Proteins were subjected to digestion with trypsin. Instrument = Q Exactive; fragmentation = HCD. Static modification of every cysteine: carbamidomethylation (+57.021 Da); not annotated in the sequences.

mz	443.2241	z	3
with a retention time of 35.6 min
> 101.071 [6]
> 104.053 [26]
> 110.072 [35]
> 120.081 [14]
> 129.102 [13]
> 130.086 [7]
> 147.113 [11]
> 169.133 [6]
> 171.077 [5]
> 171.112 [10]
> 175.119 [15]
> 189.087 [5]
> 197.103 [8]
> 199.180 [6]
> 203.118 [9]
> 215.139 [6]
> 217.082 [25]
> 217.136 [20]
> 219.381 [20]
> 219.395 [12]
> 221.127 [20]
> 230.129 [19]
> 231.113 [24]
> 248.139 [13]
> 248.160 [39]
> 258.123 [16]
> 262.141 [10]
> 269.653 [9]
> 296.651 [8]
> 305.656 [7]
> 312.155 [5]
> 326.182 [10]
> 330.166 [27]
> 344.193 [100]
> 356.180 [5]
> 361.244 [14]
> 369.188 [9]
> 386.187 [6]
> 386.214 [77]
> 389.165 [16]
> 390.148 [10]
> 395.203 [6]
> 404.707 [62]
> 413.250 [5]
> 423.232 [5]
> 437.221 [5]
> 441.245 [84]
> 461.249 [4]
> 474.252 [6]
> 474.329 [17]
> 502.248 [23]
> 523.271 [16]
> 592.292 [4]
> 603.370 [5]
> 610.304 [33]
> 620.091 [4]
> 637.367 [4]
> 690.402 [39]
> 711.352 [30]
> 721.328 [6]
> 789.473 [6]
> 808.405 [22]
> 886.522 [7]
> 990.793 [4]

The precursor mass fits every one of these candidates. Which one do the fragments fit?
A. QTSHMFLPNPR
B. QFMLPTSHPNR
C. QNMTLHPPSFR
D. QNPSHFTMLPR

B, i.e. QFMLPTSHPNR. Matched b and y ions by option: 2 for A, 11 for B, 1 for C and 1 for D.

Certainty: 0.99
Matched peaks: y3+ 386.21; y7++ 404.71; immonium H 110.07; y5+ 610.30; y6+ 711.35; immonium M 104.05; b4-H2O+ 502.25; y7+ 808.41; y4+ 523.27; b2-H2O+ 258.12; b3-H2O+ 389.17; y1+ 175.12; immonium F 120.08; a2+ 248.14; y4++ 262.14; b3-NH3+ 390.15; y3-NH3+ 369.19; y5-H2O++ 296.65; y5++ 305.66; a1+ 101.07; internal TS-H2O 171.08; internal TS 189.09; prec-H2O+++ 437.22; y6++ 356.18; y5-H2O+ 592.29; y8++ 461.25